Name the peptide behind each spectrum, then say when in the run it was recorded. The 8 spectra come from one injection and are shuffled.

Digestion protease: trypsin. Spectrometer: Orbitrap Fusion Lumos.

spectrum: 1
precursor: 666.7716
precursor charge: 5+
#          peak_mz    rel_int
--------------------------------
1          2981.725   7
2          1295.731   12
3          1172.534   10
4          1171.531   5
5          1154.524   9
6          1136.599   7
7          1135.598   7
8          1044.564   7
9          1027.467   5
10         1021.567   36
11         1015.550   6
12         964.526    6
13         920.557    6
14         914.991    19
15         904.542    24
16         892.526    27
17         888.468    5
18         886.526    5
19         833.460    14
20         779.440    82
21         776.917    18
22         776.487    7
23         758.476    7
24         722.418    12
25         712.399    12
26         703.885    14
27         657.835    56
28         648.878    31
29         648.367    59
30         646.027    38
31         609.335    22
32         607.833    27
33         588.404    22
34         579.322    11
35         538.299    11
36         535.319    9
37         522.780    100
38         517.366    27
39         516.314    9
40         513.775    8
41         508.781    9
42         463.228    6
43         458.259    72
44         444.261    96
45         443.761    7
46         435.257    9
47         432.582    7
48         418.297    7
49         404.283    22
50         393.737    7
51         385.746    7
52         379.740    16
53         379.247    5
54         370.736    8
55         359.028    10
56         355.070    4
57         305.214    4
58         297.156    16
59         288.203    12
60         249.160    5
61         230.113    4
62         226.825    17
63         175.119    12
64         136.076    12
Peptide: (tmtpro)-VIASTQPAQTTVYLEQPEAIDYK(tmtpro)R
ID confidence: near certain
Fragment matches: 136.076: imm(Y), 175.119: y_1, 297.156: QPA internal, 305.214: tag ion, 385.746: y_3++, 404.283: b_1, 432.582: y_8+++, 517.366: b_2, 535.319: y_6++, 588.404: b_3, 648.367: y_8++, 703.885: y_9-NH3++, 712.399: y_9++, 758.476: b_5-H2O, 776.487: b_5, 776.917: y_10++, 833.460: y_11++, 886.526: b_6-H2O, 904.542: b_6, 914.991: y_12++, 964.526: y_13++, 1295.731: y_8
Elution time: 71.8 minutes

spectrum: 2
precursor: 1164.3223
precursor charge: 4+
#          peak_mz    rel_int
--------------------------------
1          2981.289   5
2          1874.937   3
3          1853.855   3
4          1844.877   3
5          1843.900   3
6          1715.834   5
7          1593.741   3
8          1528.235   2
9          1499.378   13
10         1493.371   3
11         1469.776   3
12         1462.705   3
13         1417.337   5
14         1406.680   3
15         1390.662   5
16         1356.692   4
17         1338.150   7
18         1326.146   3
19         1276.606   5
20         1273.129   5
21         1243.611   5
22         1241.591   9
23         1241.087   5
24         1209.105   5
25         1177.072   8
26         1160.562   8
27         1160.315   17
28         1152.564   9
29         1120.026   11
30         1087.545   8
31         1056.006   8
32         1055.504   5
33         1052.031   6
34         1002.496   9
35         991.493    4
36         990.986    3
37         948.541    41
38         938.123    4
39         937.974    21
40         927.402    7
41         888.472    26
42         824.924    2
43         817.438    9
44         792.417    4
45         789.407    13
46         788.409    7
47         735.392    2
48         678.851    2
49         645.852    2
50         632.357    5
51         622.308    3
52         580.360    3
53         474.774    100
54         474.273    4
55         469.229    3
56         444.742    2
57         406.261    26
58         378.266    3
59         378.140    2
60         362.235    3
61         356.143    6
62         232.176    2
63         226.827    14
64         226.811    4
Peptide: (tmtpro)-TPEGQAPEEIIMDQHEEIEAVEPEASAEQVDPRDEK(tmtpro)
ID confidence: near certain
Fragment matches: 356.143: PEE internal, 378.266: a_1, 406.261: b_1, 469.229: PEEI internal, 474.774: y_5++, 580.360: y_2, 632.357: b_3, 645.852: y_8++, 789.407: y_11++, 817.438: b_5, 824.924: y_12++, 888.472: b_6, 937.974: y_14++, 948.541: y_5, 990.986: b_15++, 991.493: b_15++ 13C, 1002.496: y_15++, 1052.031: y_16++, 1055.504: b_16++, 1056.006: b_16++ 13C, 1087.545: y_17++, 1120.026: b_17++, 1241.087: b_19++, 1241.591: b_19++ 13C, 1243.611: b_9, 1273.129: y_20++, 1276.606: b_20++, 1326.146: b_21++, 1356.692: b_10, 1390.662: b_22++, 1469.776: b_11, 1715.834: b_13, 1843.900: b_14, 1853.855: b_31++, 1874.937: y_14
Elution time: 71.2 minutes

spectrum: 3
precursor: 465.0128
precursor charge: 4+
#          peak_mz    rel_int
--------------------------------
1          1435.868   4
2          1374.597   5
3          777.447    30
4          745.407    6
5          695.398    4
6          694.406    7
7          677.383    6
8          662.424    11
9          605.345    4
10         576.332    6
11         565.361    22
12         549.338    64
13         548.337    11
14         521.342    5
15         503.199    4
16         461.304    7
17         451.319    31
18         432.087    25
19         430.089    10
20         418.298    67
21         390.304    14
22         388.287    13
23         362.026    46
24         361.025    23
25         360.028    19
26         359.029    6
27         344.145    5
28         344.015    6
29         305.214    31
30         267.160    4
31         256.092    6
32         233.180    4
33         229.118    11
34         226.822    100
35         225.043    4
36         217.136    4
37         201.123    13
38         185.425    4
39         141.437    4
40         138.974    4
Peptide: (tmtpro)-IMIDLDGTENK(tmtpro)
ID confidence: near certain
Fragment matches: 201.123: ID-CO internal, 229.118: ID internal, 305.214: tag ion, 344.145: DLD internal, 390.304: a_1, 418.298: b_1, 451.319: y_1, 521.342: a_2, 548.337: y_2-NH3, 549.338: b_2, 565.361: y_2, 662.424: b_3, 677.383: y_3-NH3, 694.406: y_3, 777.447: b_4
Elution time: 76.8 minutes

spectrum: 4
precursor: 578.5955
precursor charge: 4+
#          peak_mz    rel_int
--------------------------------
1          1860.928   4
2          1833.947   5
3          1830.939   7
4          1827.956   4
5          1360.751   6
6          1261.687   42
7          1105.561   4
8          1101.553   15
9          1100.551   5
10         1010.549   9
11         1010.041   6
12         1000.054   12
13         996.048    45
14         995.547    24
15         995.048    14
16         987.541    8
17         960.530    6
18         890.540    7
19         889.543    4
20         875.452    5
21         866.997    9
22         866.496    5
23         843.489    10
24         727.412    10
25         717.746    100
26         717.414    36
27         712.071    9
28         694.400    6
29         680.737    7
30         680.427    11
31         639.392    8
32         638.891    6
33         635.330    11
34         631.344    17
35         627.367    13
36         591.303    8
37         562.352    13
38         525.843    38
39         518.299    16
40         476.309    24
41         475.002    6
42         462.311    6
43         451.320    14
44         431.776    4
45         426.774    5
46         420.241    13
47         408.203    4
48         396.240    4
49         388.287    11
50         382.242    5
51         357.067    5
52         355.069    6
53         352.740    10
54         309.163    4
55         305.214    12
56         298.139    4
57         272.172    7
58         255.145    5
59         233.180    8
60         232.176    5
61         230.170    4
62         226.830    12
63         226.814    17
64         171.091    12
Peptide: (tmtpro)-DK(tmtpro)VVPEAMEK(tmtpro)PR
ID confidence: near certain
Fragment matches: 255.145: y_2-NH3, 272.172: y_2, 298.139: PEA internal, 305.214: tag ion, 352.740: y_3++, 420.241: b_1, 426.774: b_2++, 476.309: b_3++, 518.299: y_6++, 525.843: b_4++, 631.344: y_8++, 638.891: b_6++, 639.392: b_6++ 13C, 680.737: b_10+++, 1261.687: y_8, 1360.751: y_9
Elution time: 53.1 minutes

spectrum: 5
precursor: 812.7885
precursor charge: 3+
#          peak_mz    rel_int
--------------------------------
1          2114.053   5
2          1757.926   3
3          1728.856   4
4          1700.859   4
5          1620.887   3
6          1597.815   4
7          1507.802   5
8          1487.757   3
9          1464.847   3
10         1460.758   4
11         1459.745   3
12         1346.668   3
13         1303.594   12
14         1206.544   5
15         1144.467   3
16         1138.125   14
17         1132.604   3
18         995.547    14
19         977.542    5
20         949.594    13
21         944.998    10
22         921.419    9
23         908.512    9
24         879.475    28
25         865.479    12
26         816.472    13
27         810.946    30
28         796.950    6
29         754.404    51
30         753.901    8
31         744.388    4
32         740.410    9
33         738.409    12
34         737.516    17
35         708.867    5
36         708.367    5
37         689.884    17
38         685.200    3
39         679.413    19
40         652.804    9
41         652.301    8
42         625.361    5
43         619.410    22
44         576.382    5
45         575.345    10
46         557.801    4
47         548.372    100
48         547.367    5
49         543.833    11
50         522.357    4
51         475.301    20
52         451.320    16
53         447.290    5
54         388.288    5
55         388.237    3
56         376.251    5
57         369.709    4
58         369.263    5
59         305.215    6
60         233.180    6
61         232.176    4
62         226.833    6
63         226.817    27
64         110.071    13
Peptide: (tmtpro)-K(tmtpro)PDHYEEIHMPK(tmtpro)
ID confidence: near certain
Fragment matches: 110.071: imm(H), 305.215: tag ion, 369.263: b_1++, 451.320: y_1, 475.301: b_3++, 543.833: b_4++, 548.372: y_2, 625.361: b_5++, 679.413: y_3, 689.884: b_6++, 737.516: b_1, 744.388: y_9++, 754.404: b_7++, 810.946: b_8++, 816.472: y_4, 879.475: b_9++, 944.998: b_10++, 949.594: b_3, 1487.757: y_9, 1507.802: b_7, 1620.887: b_8
Elution time: 51.8 minutes

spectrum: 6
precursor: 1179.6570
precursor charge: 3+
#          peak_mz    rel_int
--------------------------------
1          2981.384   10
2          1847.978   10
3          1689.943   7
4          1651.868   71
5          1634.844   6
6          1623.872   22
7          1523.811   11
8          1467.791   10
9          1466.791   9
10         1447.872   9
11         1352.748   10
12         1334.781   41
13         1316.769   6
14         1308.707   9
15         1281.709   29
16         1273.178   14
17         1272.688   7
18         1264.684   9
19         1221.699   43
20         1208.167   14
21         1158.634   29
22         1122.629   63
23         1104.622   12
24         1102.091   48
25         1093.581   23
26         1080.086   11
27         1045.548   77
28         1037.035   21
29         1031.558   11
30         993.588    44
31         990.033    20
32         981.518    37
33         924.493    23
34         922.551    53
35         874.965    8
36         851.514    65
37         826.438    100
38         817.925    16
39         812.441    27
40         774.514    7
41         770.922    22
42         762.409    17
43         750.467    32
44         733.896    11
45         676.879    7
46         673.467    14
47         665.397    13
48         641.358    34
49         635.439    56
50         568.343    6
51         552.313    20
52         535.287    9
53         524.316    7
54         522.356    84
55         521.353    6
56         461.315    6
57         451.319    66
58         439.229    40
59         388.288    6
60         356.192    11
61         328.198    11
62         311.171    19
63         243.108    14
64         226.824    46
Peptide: (tmtpro)-RLVTYQTDANGQPVNQILVEAATDIAK(tmtpro)
ID confidence: near certain
Fragment matches: 243.108: NQ internal, 311.171: PVN internal, 356.192: NQI internal, 439.229: QPVN internal, 451.319: y_1, 461.315: b_1, 522.356: y_2, 524.316: b_6-H2O++, 552.313: PVNQI internal, 635.439: y_3, 641.358: b_8++, 665.397: PVNQIL internal, 673.467: b_3, 676.879: b_9++, 733.896: b_10++, 750.467: y_4, 762.409: b_11++, 774.514: b_4, 817.925: b_12-NH3++, 826.438: b_12++, 851.514: y_5, 874.965: b_13++, 922.551: y_6, 924.493: b_14++, 981.518: b_15++, 993.588: y_7, 1037.035: b_16-NH3++, 1045.548: b_16++, 1093.581: b_17-NH3++, 1102.091: b_17++, 1104.622: y_8-H2O, 1122.629: y_8, 1158.634: b_18++, 1208.167: b_19++, 1221.699: y_9, 1264.684: b_8-NH3, 1272.688: b_20++, 1281.709: b_8, 1316.769: y_10-H2O, 1334.781: y_10, 1352.748: b_9, 1447.872: y_11, 1466.791: b_10, 1467.791: b_10 13C, 1523.811: b_11, 1623.872: a_12, 1634.844: b_12-NH3, 1651.868: b_12, 1847.978: b_14
Elution time: 86.2 minutes

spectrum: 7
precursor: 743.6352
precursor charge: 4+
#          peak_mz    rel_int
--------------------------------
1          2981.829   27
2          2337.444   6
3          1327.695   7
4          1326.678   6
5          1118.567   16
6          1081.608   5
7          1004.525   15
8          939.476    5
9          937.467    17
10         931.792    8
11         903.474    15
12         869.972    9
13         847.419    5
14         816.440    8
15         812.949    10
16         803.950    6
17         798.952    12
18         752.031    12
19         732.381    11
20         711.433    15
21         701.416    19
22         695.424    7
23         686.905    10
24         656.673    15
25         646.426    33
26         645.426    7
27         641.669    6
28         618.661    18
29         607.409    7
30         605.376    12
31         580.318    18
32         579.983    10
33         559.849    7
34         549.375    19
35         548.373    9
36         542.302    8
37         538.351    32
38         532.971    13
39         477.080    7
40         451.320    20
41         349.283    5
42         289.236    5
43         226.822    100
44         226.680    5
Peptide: (tmtpro)-K(tmtpro)GNTSLYDHNDNTSDYSK(tmtpro)
ID confidence: near certain
Fragment matches: 451.320: y_1, 538.351: y_2, 542.302: b_9+++, 580.318: b_10+++, 605.376: b_6++, 618.661: b_11+++, 656.673: b_12+++, 686.905: b_7++, 701.416: y_3, 803.950: b_9-H2O++, 812.949: b_9++, 816.440: y_4, 869.972: b_10++, 903.474: y_5, 1004.525: y_6, 1118.567: y_7
Elution time: 45.3 minutes

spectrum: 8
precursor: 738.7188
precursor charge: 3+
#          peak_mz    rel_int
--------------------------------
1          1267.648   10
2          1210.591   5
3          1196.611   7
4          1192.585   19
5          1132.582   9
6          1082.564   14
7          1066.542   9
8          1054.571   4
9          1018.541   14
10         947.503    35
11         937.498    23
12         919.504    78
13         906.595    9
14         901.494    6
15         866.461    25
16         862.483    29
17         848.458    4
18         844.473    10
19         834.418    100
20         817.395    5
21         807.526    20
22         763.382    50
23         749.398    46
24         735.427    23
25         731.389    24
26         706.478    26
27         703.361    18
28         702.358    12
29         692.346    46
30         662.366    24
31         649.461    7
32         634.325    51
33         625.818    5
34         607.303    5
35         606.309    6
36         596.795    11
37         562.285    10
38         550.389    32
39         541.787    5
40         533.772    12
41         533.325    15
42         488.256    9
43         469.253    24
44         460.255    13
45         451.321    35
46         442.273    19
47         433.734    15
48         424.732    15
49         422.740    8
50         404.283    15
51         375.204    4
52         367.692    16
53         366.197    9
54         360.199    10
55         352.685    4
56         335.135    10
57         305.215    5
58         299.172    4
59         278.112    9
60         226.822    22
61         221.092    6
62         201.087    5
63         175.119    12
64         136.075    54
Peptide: (tmtpro)-VEESLGYNAIAAGFQGQR
ID confidence: near certain
Fragment matches: 136.075: imm(Y), 175.119: y_1, 221.092: GY internal, 278.112: YN internal, 299.172: NAI internal, 305.215: tag ion, 335.135: GYN internal, 360.199: y_3, 404.283: b_1, 488.256: y_4, 533.325: b_2, 662.366: b_3, 692.346: y_6, 731.389: b_4-H2O, 749.398: b_4, 763.382: y_7, 817.395: y_8-NH3, 834.418: y_8, 844.473: b_5-H2O, 862.483: b_5, 901.494: b_6-H2O, 919.504: b_6, 947.503: y_9, 1018.541: y_10, 1054.571: a_7, 1082.564: b_7, 1132.582: y_11, 1196.611: b_8, 1267.648: b_9
Elution time: 75.5 minutes